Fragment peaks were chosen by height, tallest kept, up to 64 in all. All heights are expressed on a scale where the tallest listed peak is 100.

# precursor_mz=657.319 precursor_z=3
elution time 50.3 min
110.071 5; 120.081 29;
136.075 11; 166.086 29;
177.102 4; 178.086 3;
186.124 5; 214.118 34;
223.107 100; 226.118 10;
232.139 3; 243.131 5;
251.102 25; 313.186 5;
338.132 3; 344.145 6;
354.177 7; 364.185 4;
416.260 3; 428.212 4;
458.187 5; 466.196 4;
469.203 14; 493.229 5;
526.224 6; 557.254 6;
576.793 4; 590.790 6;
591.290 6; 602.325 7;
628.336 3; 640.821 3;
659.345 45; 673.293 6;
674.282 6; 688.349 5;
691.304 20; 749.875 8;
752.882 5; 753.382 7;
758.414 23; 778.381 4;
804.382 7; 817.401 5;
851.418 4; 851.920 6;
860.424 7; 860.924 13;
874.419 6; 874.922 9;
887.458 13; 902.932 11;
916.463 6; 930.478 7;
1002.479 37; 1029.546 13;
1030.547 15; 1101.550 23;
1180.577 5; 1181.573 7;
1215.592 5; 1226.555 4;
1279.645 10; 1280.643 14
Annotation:
* 110.071 = imm(H)
* 120.081 = imm(F)
* 136.075 = imm(Y)
* 166.086 = y1
* 223.107 = y2
* 226.118 = internal PQ
* 251.102 = b2
* 338.132 = y3
* 354.177 = internal PQQ
* 364.185 = b3
* 466.196 = y4
* 469.203 = internal PQQN[Deamidated]
* 493.229 = b4
* 526.224 = internal PQQN[Deamidated]G
* 590.790 = b11²⁺
* 591.290 = b11²⁺ iso1
* 674.282 = y6-NH3
* 691.304 = y6
* 752.882 = b14²⁺
* 753.382 = b14²⁺ iso1
* 851.418 = y16-H2O²⁺
* 851.920 = y16-H2O²⁺ iso1
* 860.424 = y16²⁺
* 860.924 = y16²⁺ iso1
* 874.419 = b16²⁺
* 874.922 = b16²⁺ iso1
* 902.932 = b17²⁺
* 1180.577 = b11
* 1181.573 = b11 iso1
* 1279.645 = b12
* 1280.643 = b12 iso1
Call: SYIEVSHGLGHVPQQN[Deamidated]GF (80%) / SYIEVSHGLGHVPQQ[Deamidated]NGF (15%)
The doubt is over which residue is modified.
Protein: Synaptopodin-2 (SYNPO2, Q9UMS6) | Position in protein: 553-570

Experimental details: The sample under study is from Homo sapiens. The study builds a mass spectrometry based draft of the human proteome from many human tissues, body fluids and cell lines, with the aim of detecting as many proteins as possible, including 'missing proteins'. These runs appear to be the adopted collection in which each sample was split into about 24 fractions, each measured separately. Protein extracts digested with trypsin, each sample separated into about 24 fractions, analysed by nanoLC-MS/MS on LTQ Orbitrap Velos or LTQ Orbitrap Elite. How were the ions fragmented? By HCD.